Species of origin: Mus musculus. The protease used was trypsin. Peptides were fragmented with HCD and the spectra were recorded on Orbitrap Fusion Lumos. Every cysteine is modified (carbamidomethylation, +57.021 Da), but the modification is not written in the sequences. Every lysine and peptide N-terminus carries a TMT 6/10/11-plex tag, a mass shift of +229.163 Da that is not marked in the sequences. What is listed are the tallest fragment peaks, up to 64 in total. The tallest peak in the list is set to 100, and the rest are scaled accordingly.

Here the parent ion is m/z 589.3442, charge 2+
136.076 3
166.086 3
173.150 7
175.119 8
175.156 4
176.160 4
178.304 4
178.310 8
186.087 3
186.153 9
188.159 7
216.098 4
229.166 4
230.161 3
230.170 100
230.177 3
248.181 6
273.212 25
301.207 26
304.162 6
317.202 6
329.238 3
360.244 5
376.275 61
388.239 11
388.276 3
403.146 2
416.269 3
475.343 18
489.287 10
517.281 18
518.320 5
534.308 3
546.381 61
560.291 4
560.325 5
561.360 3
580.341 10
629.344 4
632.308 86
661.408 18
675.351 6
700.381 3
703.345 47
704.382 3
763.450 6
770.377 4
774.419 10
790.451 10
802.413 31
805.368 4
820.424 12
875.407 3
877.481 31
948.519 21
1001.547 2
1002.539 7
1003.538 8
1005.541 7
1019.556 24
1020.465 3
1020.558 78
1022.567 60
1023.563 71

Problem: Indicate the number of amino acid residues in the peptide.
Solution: The peptide is 7 residues long.

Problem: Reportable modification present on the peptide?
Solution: Negative.

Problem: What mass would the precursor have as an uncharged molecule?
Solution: 1176.674 Da, the result of (m/z minus 1.00728) times 2.

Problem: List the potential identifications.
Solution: ASEDAVK - very strong

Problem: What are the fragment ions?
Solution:
intact tag: 230.170
a1: 273.212
b1: 301.207
a2: 360.244
y1: 376.275
b2: 388.239
SEDA internal: 403.146
y2: 475.343
a3: 489.287
b3: 517.281
y3: 546.381
parent-H2O(2+): 580.341
b4: 632.308
y4: 661.408
a5: 675.351
b5: 703.345
a6: 774.419
y5: 790.451
b6: 802.413
y6: 877.481

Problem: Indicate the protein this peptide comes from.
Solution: 3-ketoacyl-CoA thiolase, mitochondrial (Acaa2, Q8BWT1), residues 263 to 269.

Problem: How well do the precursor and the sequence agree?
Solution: The m/z should be 589.3451 in theory, so the error is -1.5 ppm.

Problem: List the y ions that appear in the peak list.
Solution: y1, y2, y3, y4, y5 and y6.